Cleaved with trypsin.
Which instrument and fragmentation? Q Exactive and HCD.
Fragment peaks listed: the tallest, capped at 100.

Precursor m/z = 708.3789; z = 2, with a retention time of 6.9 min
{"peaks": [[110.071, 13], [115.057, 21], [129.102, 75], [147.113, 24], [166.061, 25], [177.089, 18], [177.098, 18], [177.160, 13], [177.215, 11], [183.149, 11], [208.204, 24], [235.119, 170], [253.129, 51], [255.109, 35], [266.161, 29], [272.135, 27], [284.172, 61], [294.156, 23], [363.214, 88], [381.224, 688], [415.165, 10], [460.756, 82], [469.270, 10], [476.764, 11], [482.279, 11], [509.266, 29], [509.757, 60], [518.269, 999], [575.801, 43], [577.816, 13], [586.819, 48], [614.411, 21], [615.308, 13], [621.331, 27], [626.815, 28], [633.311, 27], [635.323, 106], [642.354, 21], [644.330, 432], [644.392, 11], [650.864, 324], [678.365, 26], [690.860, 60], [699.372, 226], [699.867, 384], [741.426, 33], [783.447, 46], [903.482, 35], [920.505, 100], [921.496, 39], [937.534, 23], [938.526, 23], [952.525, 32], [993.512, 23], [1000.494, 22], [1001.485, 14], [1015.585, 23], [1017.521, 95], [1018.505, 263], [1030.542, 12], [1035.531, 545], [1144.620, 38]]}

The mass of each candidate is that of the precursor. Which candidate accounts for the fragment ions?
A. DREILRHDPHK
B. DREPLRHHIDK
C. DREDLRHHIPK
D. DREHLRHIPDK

A, peptide DREILRHDPHK. In terms of matched b and y ions, the counts are 14 for A, 7 for B, 6 for C and 7 for D.

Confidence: 99%
Ions assigned: 518.269 b8++ | 381.224 y3 | 1035.531 b8 | 699.867 precursor-NH3++ | 650.864 y10++ | 1018.505 b8-NH3 | 699.372 precursor-H2O++ | 235.119 internal PH | 635.323 b10++ | 920.505 b7 | 1017.521 b8-H2O | 363.214 y3-H2O | 460.756 b7++ | 129.102 y1-H2O | 284.172 y2 | 509.757 b8-NH3++ | 783.447 b6 | 1144.620 y9 | 255.109 b2-NH3 | 903.482 b7-NH3 | 266.161 y2-H2O | 509.266 b8-H2O++ | 626.815 b10-NH3++ | 272.135 b2 | 633.311 y5 | 147.113 y1 | 1015.585 y8 | 642.354 y10-NH3++ | 110.071 imm(H)